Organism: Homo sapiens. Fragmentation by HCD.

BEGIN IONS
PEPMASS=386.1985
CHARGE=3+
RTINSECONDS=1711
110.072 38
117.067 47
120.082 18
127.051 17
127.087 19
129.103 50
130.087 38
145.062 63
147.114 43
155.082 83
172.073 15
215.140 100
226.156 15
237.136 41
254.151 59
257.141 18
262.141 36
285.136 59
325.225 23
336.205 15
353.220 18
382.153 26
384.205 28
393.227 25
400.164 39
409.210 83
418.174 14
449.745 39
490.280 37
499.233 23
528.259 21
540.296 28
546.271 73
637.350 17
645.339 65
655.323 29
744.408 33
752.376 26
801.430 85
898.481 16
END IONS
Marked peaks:
| m/z | ion |
|---|---|
| 110.072 | imm(H) |
| 117.067 | a2 |
| 120.082 | imm(F) |
| 127.051 | b2-H2O |
| 127.087 | internal-PG-CO |
| 129.103 | y1-H2O |
| 130.087 | y1-NH3 |
| 145.062 | b2 |
| 147.114 | y1 |
| 155.082 | internal-PG |
| 172.073 | internal-GN |
| 237.136 | internal-VH |
| 254.151 | internal-PGV |
| 257.141 | internal-HF-CO |
| 262.141 | y2 |
| 285.136 | internal-HF |
| 336.205 | internal-VVH |
| 353.220 | internal-PGVV |
| 384.205 | internal-VHF |
| 393.227 | internal-GVVH |
| 400.164 | internal-HFD |
| 409.210 | y3 |
| 449.745 | y8(2+) |
| 490.280 | internal-PGVVH |
| 499.233 | internal-VHFD |
| 528.259 | y4-H2O |
| 546.271 | y4 |
| 637.350 | internal-PGVVHF |
| 645.339 | y5 |
| 744.408 | y6 |
| 801.430 | y7 |
| 898.481 | y8 |
Top candidate: SGNPGVVHFDK (firm)
Modified residues: none
Elemental formula: C51H77N15O16
Mass error: +5.5 ppm
Explained intensity: 83%
From protein: Matrix metalloproteinase-26 (MMP26, Q9NRE1)
Protein positions: 179-189
Protein's organism: Homo sapiens
Stretches of unproven order: S1-G2